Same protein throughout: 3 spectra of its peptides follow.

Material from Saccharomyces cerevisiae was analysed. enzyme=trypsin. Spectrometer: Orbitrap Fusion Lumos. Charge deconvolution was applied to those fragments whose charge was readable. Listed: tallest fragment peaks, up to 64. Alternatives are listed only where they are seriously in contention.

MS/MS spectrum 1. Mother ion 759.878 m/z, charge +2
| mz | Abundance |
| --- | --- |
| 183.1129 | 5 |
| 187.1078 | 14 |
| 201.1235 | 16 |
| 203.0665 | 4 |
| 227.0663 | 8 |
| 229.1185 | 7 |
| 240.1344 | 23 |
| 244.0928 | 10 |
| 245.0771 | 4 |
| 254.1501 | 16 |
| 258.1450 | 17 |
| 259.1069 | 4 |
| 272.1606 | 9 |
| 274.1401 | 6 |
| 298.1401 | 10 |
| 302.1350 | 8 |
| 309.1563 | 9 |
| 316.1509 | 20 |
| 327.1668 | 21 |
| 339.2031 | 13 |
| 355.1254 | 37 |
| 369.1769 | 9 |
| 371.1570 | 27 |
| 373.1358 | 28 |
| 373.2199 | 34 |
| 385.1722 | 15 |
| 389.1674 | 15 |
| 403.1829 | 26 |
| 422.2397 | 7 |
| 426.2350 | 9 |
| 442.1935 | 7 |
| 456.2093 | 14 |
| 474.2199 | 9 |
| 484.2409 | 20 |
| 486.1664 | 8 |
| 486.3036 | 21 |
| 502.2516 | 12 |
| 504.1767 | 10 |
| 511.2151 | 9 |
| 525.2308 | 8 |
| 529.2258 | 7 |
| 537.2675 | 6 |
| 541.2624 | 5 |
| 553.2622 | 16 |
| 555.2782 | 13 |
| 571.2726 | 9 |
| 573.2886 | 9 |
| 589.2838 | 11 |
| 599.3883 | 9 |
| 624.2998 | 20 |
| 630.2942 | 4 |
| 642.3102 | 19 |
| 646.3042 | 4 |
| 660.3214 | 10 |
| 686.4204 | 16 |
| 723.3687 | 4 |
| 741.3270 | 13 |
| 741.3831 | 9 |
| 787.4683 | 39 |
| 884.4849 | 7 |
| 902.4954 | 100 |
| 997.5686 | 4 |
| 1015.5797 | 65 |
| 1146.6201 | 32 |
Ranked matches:
1. EDQMIDTSILPTR (99%)
Fragment annotation: int. SI-18 183.1129; int. SI 201.1235; b_2-18 227.0663; int. ID 229.1185; int. DQ 244.0928; b_2 245.0771; b_3-18 355.1254; b_3 373.1358; y_3 373.2199; b_4-18 486.1664; y_4 486.3036; b_4 504.1767; y_5 599.3883; y_6 686.4204; y_7 787.4683; y_8-18 884.4849; y_8 902.4954; y_9-18 997.5686; y_9 1015.5797; y_10 1146.6201

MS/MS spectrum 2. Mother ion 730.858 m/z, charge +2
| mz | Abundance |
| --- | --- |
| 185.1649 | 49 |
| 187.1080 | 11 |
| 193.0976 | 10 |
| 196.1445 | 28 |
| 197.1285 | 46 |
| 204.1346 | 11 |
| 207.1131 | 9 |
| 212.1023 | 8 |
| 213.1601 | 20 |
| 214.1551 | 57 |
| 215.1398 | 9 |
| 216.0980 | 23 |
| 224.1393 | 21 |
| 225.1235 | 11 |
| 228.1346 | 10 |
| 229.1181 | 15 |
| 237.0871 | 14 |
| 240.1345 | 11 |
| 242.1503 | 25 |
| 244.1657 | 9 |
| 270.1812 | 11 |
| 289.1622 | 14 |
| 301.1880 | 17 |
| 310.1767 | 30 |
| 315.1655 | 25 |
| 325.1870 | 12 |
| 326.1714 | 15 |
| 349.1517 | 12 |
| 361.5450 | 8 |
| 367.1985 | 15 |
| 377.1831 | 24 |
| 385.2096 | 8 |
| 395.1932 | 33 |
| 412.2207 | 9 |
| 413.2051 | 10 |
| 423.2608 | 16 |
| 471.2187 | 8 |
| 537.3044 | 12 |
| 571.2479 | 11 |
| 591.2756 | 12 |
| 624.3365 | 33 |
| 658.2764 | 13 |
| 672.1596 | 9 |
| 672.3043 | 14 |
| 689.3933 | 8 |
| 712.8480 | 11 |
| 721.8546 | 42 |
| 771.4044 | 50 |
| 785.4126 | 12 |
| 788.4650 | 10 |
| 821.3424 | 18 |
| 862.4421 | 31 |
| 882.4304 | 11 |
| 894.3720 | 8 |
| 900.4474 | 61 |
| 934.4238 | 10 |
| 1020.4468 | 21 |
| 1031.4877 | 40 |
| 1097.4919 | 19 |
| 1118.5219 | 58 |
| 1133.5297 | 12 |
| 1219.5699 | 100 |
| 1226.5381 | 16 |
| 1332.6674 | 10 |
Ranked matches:
1. QLTSMEFSNLYK (99%)
Fragment annotation: int. LT-18 197.1285; a_2 214.1551; int. LT 215.1398; b_2-18 224.1393; b_2-17 225.1235; int. NL 228.1346; b_2 242.1503; y_2 310.1767; int. SNL 315.1655; b_3-18 325.1870; b_3-17 326.1714; int. FSN 349.1517; b_4-18 412.2207; b_4-17 413.2051; y_3 423.2608; y_4 537.3044; y_5 624.3365; b_6-18 672.3043; precursor-18^2 721.8546; y_6 771.4044; y_7-18 882.4304; y_7 900.4474; b_9-18 1020.4468; y_8 1031.4877; y_9 1118.5219; b_10-18 1133.5297; y_10 1219.5699

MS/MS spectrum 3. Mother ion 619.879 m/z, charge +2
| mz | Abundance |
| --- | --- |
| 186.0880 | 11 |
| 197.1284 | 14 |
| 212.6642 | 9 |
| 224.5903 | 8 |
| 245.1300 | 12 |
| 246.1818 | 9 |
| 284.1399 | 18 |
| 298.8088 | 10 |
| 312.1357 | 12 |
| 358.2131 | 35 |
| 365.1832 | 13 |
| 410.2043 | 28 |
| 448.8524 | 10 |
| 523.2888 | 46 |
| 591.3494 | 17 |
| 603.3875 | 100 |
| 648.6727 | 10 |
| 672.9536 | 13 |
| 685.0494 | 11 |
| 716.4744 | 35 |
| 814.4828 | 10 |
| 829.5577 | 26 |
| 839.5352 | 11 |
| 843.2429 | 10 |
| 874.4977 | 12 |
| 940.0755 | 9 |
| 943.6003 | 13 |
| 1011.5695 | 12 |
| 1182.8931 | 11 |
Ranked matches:
1. (-17.03)-QLANLIPFIVK (99%)
Fragment annotation: int. AN 186.0880; a_2 197.1284; int. PF 245.1300; y_2 246.1818; int. IPF 358.2131; b_4 410.2043; b_5 523.2888; y_5 603.3875; y_6 716.4744; y_7 829.5577; y_8 943.6003

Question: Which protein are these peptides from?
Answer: Mediator of RNA polymerase II transcription subunit 5 (NUT1, P53114).

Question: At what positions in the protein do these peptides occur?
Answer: QLTSMEFSNLYK (17-28), EDQMIDTSILPTR (464-476), QLANLIPFIVK (717-727).

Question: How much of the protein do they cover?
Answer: Sequence coverage is 3% (36 of 1132 residues).